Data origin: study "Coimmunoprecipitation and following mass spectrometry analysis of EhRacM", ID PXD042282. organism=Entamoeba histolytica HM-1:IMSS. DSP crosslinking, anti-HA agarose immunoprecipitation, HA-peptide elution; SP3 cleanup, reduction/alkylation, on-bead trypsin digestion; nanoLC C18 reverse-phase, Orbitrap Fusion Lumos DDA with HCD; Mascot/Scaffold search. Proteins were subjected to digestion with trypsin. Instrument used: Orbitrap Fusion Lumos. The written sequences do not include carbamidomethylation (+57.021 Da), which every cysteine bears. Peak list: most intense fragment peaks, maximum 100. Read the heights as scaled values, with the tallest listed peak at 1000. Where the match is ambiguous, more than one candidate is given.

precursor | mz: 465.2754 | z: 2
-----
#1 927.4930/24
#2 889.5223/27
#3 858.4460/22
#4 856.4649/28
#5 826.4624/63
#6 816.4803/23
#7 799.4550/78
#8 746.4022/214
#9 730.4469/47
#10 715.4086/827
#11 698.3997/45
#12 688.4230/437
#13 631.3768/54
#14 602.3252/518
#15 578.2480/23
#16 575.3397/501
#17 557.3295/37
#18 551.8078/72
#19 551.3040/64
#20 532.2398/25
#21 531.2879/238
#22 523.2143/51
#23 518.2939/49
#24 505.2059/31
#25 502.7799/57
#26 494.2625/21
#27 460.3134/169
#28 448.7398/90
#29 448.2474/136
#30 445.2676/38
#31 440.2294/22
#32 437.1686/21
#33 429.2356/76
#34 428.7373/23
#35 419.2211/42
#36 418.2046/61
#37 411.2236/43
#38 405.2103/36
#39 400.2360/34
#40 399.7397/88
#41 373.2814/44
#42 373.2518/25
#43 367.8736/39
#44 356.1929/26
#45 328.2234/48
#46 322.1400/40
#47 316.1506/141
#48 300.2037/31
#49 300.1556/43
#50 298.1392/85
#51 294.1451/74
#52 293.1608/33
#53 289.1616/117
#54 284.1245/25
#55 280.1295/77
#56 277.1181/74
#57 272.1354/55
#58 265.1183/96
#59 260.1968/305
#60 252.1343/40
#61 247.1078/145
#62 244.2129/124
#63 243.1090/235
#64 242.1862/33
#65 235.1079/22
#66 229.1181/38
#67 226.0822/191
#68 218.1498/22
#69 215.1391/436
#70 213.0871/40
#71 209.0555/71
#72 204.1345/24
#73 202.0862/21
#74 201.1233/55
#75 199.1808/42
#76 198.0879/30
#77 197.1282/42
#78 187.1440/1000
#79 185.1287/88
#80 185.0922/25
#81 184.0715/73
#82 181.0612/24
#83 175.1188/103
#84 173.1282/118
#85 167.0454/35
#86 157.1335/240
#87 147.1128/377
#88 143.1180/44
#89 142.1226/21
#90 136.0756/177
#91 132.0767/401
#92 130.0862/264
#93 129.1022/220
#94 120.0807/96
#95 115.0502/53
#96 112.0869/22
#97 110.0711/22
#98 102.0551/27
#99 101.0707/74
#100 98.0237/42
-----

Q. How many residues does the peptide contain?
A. 8 residues long.

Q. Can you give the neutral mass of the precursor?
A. The expression (m/z − 1.00728) × 2 evaluates to 928.536 Da.

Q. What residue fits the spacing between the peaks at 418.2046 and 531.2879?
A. The two peaks differ by 113.0833; this matches leucine or isoleucine (L/I), residue mass 113.0841.

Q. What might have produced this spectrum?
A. TLLALENR 0.99

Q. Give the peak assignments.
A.
- 102.0551: imm. E
- 112.0869: imm. R-NH3
- 175.1188: y1
- 187.1440: a2
- 197.1282: b2-H2O
- 215.1391: b2
- 272.1354: y2-NH3
- 289.1616: y2
- 328.2234: b3
- 418.2046: y3
- 531.2879: y4
- 602.3252: y5
- 715.4086: y6
Likely interfering peptide: NQIDSILK, 2+, precursor 465.77. Ions: y1 147.1128, b2 243.1090, y2 260.1968, b3 356.1929, y3 373.2814, y4 460.3134, y5 575.3397, y6 688.4230, y7 816.4803